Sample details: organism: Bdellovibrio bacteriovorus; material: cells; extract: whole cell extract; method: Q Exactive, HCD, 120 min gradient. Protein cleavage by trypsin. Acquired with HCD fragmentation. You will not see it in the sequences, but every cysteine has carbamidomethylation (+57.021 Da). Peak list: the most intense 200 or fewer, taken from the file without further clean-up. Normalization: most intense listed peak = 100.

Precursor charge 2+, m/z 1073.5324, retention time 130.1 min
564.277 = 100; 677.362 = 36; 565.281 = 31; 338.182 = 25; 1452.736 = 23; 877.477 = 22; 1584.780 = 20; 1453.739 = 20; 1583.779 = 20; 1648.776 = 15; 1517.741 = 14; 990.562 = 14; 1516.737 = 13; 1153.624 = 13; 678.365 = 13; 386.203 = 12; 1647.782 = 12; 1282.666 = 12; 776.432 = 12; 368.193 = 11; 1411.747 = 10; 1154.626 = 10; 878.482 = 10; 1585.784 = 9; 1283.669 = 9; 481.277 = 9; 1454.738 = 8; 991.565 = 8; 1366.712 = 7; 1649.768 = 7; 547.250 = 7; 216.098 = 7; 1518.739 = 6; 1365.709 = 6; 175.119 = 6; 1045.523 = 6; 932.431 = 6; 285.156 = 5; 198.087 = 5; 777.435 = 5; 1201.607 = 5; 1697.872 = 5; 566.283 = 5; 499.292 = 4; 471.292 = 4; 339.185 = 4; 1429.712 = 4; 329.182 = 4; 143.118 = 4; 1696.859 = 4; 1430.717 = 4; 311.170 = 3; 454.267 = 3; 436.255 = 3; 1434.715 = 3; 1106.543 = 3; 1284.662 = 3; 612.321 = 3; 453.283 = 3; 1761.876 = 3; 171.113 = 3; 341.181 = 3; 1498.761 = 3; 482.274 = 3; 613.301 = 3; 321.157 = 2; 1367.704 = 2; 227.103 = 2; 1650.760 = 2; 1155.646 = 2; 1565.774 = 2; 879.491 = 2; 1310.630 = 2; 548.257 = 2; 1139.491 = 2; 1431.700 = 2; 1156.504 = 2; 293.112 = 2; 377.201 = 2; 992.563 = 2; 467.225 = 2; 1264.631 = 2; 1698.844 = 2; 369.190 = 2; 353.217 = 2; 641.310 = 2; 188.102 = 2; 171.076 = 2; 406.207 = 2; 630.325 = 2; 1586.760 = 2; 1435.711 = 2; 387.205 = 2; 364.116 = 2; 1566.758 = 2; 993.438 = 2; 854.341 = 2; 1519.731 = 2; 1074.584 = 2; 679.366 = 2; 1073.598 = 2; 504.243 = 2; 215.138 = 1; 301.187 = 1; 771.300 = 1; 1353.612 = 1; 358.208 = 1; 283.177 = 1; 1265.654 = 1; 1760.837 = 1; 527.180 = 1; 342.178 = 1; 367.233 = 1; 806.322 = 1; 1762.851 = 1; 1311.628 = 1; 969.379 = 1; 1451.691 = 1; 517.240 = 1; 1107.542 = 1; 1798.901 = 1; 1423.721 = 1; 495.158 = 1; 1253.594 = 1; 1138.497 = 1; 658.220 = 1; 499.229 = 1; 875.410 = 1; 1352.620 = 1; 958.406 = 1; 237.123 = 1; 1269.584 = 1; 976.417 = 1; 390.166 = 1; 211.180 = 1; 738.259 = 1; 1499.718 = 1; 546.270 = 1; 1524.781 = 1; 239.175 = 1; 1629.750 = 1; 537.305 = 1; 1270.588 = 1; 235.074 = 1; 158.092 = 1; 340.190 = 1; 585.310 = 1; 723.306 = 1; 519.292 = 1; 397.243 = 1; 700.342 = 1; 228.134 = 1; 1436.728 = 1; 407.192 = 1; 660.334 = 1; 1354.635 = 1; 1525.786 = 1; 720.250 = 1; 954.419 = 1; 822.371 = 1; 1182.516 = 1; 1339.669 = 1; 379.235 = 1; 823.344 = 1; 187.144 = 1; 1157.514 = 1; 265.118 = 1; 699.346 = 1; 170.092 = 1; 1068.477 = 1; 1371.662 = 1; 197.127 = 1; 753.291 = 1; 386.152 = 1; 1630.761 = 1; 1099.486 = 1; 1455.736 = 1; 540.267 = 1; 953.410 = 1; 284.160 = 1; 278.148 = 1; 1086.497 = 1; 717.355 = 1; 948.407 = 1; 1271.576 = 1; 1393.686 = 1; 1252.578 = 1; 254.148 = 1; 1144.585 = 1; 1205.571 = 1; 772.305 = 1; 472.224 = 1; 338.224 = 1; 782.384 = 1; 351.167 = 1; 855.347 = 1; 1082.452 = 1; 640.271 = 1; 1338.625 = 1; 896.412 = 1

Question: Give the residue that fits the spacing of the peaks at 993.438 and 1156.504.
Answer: The residue mass of tyrosine (Y) is 163.063, which matches the gap of 163.066.

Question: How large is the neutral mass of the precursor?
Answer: Multiplying (m/z − 1.00728) by 2 gives a neutral mass of 2145.050 Da.

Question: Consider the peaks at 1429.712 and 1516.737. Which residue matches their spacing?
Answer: The difference is 87.025, which corresponds to serine (S), residue mass 87.032.

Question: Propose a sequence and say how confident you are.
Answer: GINTLMSM(ox)EYLTVIPEYR
Estimated confidence: high, 99%

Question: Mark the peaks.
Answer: y1 175.119, y2 338.182, y3 467.225, y4 564.277, y5 677.362, y6 776.432, y7 877.477, y8 990.562, y9 1153.624, y10 1282.666, y11 1429.712, y12 1516.737, y13 1647.782, b2 171.113, b3 285.156, b4 386.203, b5 499.292, b6 630.325, b7 717.355, b9 993.438, b10 1156.504, b11 1269.584, y1-NH3 158.092, y2-NH3 321.157, y4-H2O 546.270, y4-NH3 547.250, y5-NH3 660.334, y11-CH4SO 1365.709, y12-CH4SO 1452.736, y12-NH3 1499.718, y13-CH4SO 1583.779, y14-CH4SO 1696.859, b4-H2O 368.193, b5-H2O 481.277, b6-H2O 612.321, b6-NH3 613.301, b7-H2O 699.346, b9-NH3 976.417, b10-H2O 1138.497, b12-H2O 1352.620, b12-NH3 1353.612, b13-H2O 1451.691, a2 143.118, a4 358.208, a5 471.292, internal TL-CO 187.144, internal NT-CO 188.102, internal TL-H2O 197.127, internal NT-H2O 198.087, internal TL 215.138, internal NT 216.098, internal PE 227.103, internal IN 228.134, internal SM(ox) 235.074, internal EY-CO 265.118, internal EY 293.112, internal INT-H2O 311.170, internal INT 329.182, internal SM(ox)E 364.116, internal PEY 390.166, internal MSM(ox)E 495.158, internal SM(ox)EY 527.180, y2 M+1 339.185, y2 M+2 340.190, b4 M+1 387.205, y4-NH3 M+1 548.257, y4 M+1 565.281, y4 M+2 566.283, y5 M+1 678.365, y5 M+2 679.366, y6 M+1 777.435, y7 M+1 878.482, y7 M+2 879.491, y8 M+1 991.565, y8 M+2 992.563, y9 M+1 1154.626, b10 M+1 1157.514, b11 M+1 1270.588, y10 M+1 1283.669, y10 M+2 1284.662, y11-CH4SO M+1 1366.712, y11-CH4SO M+2 1367.704, y11 M+1 1430.717, y12-CH4SO M+1 1453.739, y12-CH4SO M+2 1454.738, y12-CH4SO M+3 1455.736, y12 M+1 1517.741, y12 M+2 1518.739, y12 M+3 1519.731, y13-CH4SO M+1 1584.780, y13-CH4SO M+2 1585.784, y13 M+1 1648.776, y13 M+2 1649.768, y13 M+3 1650.760, y14-CH4SO M+1 1697.872

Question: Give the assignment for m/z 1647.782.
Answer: What appears at m/z 1647.782 is y13, namely the last 13 residues (MSMEYLTVIPEYR), charge 1+.

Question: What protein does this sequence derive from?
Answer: Uncharacterized protein (B9G79_06935, A0A1Z3ND89, Bdellovibrio bacteriovorus), residues 66 to 83.